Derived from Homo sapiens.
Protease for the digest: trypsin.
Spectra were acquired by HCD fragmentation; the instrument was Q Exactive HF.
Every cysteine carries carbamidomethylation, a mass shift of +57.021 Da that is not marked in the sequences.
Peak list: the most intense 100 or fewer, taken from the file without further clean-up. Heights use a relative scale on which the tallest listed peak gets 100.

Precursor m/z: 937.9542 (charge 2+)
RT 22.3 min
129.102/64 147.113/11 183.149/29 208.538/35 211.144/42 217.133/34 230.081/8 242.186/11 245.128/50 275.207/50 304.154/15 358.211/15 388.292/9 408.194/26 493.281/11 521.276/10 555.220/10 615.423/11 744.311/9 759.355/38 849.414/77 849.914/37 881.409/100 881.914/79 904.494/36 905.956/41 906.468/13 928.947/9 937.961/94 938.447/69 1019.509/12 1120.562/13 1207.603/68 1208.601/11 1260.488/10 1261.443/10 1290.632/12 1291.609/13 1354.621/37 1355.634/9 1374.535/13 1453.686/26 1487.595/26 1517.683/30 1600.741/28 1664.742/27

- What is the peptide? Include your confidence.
  IPFYM(+15.99)STDCENLLKK (confident)

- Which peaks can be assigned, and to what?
  y1-H2O = 129.102, y1 = 147.113, a2 = 183.149, b2 = 211.144, int. PF-CO = 217.133, int. LK = 242.186, int. PF = 245.128, y2 = 275.207, b3 = 358.211, y3 = 388.292, int. PFY = 408.194, a4 = 493.281, b4 = 521.276, y5 = 615.423, y12++ = 759.355, y14-CH4SO++ = 849.414, y14-CH4SO++ isotope = 849.914, y14++ = 881.409, y14++ isotope = 881.914, y7 = 904.494, precursor-CH4SO++ = 905.956, precursor-H2O++ = 928.947, y8 = 1019.509, y9 = 1120.562, y10 = 1207.603, y10 isotope = 1208.601, b10 = 1260.488, y11-CH4SO = 1290.632, y11 = 1354.621, y11 isotope = 1355.634, b11 = 1374.535, b12 = 1487.595, y12 = 1517.683, y13 = 1664.742

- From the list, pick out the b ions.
  b2, b3, b4, b10, b11 and b12.

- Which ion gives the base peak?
  The peak at m/z 881.409 belongs to y14++, i.e. the last 14 residues (PFYMSTDCENLLKK), charge 2+.

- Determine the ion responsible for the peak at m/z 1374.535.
  At m/z 1374.535: b11, corresponding to the first 11 residues (IPFYMSTDCEN), charge 1+.